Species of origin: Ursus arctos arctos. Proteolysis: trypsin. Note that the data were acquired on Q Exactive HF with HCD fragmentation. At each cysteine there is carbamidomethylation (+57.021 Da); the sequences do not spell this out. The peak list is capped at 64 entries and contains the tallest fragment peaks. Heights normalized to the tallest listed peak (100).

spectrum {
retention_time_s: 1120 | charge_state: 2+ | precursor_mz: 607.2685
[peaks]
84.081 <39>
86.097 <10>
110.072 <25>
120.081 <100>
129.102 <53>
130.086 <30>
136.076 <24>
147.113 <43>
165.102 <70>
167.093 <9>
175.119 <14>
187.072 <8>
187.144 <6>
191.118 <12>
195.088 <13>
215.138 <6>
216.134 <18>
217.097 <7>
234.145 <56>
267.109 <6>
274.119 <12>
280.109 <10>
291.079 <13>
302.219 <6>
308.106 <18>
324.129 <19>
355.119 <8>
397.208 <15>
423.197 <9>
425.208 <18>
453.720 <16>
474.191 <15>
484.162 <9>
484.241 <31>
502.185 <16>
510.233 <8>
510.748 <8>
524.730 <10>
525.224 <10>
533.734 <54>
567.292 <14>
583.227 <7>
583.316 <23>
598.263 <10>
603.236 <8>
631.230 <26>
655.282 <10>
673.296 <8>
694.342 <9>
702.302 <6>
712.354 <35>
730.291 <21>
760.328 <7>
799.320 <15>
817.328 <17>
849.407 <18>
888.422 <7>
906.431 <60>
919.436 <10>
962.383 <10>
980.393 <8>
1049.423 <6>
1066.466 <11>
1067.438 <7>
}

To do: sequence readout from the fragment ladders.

The precursor m/z of 607.2685 at charge 2+ translates to a neutral mass of 1212.522 Da.

Stepping through the y ions from the C-terminus, beginning from water plus a proton (19.018):
y1 147.113: +128.095 = K
y2 234.145: +87.032 = S
y3 397.208: +163.063 = Y
y4 484.241: +87.033 = S
y6 712.354: +228.113 = a gap that may be D + L/I, or E + V, or M + P (this step gives no order)
y7 849.407: +137.053 = H
y8 906.431: +57.024 = G
y9 1066.466: +160.035 = C(+57.02)
Going from the last y ion to the whole peptide (MH+): 147.06 = F

Take a proton (1.007) as the start and read the b series from the N-terminus:
b2 308.106: +307.099 = a gap that may be C(+57.02) + F (this step gives no order)
b4 502.185: +194.079 = a gap that may be G + H (this step gives no order)
b5 631.230: +129.045 = E
b6 730.291: +99.061 = V
b7 817.328: +87.037 = S
b8 980.393: +163.065 = Y
Difference between MH+ less water and the last b ion: 215.13 = a gap that may be K + S (this step gives no order)

The spectrum is assigned to FCGHEVSYSK, calculated mass 1212.523 Da.

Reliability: 0.99
Marked peaks:
  84.081 Imm-K-NH3
  110.072 Imm-H
  120.081 Imm-F
  129.102 y1-H2O
  130.086 y1-NH3
  136.076 Imm-Y
  147.113 y1
  167.093 int. GH-CO
  195.088 int. GH
  216.134 y2-H2O
  234.145 y2
  267.109 int. HE
  280.109 a2
  308.106 b2
  324.129 int. GHE
  355.119 int. CGH
  397.208 y3
  423.197 int. GHEV
  425.208 y7 2+
  453.720 y8 2+
  474.191 a4
  484.162 int. CGHE
  484.241 y4
  502.185 b4
  524.730 y9-H2O 2+
  525.224 y9-NH3 2+
  533.734 y9 2+
  598.263 parent-H2O 2+
  603.236 a5
  631.230 b5
  694.342 y6-H2O
  702.302 a6
  712.354 y6
  730.291 b6
  799.320 b7-H2O
  817.328 b7
  849.407 y7
  888.422 y8-H2O
  906.431 y8
  962.383 b8-H2O
  980.393 b8
  1049.423 b9-H2O
  1066.466 y9